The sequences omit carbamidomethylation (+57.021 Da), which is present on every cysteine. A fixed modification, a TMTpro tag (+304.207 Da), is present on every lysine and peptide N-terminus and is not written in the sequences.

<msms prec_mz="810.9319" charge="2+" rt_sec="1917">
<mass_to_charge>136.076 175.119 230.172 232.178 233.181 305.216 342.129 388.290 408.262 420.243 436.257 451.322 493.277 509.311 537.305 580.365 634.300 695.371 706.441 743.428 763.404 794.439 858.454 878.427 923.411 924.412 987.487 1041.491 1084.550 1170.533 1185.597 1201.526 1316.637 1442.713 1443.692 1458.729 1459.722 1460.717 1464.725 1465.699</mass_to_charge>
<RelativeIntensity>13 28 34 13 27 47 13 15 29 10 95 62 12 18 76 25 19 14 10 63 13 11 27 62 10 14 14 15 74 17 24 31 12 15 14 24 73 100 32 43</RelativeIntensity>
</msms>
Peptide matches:
1. MTPEDYEK, strong, 90%
PTMs: only the fixed ones; Formula: C59[13C]14H115N11[15N]4O23S; Theoretical neutral mass: 1619.8362 Da; Precursor mass error: +8.0 ppm; Matched intensity: 54%; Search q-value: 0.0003; Source protein: NmrA-like family domain-containing protein 1 (NMRAL1, Q9HBL8); Protein positions: 241-248; Precursor neutral mass: 1619.849 Da; Residues the ladder does not order: P3-E4
Peak assignments: b1 = 436.257 | b2 = 537.305 | y6 = 1084.550 | y3 = 743.428 | b5 = 878.427 | y1 = 451.322 | cleaved tag = 305.216 | a1 = 408.262 | y4 = 858.454 | y2 = 580.365 | y7 = 1185.597 | a2 = 509.311 | b7 = 1170.533 | b6 = 1041.491 | b4 = 763.404 | PED internal = 342.129 | Imm-Y = 136.076

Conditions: The biological source of the sample is Homo sapiens. The sample: material: cells. Proteolytic enzyme: trypsin. Which fragmentation method? HCD.